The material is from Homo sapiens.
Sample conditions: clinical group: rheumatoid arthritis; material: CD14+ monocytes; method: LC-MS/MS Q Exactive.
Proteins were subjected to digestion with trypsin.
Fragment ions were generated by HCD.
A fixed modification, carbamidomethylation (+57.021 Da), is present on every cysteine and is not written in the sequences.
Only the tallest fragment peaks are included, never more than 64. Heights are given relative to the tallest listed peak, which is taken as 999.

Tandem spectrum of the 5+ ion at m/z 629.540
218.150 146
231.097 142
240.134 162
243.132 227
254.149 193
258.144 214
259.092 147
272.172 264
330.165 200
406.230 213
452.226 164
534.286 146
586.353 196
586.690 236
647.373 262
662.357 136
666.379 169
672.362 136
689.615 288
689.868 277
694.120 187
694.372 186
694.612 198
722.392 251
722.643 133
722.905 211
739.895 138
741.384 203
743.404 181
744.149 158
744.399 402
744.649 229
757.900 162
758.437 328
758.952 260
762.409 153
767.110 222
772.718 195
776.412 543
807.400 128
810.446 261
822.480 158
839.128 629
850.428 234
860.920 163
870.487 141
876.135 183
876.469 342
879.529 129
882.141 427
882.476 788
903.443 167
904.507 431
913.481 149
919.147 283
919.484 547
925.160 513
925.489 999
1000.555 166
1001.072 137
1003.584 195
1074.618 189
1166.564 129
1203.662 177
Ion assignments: 218.150 [y2 +AK]; 406.230 [y4 +TS]; 534.286 [y5 +Q]; 647.373 [y6 +I]; 776.412 [y7 +E]; 904.507 [y8 +K]; 1003.584 [y9 +V]; 1074.618 [y10 +A]; 1203.662 [y11 +E]; 666.379 [y12^2+ +K]; 758.437 [y14^2+ +AL]; 822.480 [y15^2+ +K]; 586.353 [y16^3+ +L]; 1000.555 [y18^2+ +QD]; 767.110 [y21^3+ +GNK]; 839.128 [y23^3+ +SE]; 882.141 [y24^3+ +E]; 925.160 [y25^3+ +E]; 258.144 [b3 +VAS]; 850.428 [b16^2+]; 913.481 [b25^3+]; 240.134 [b3-H2O]; 330.165 [int. SLE]; 586.690 [y16^3+ isotope]; 882.476 [y24^3+ isotope]; 925.489 [y25^3+ isotope]
Peptide matches:
1. VASLEESEGNKQDLKALKEAVKEIQTSAK, near certain
Formula: C134H231N37O49
Calculated mass: 3142.6721 Da
Bond coverage: 20 of 28
Neutral mass: 3142.664 Da
Stretches of unproven order: V1-S3, S7-E8, G9-K11, Q12-D13, T26-S27, A28-K29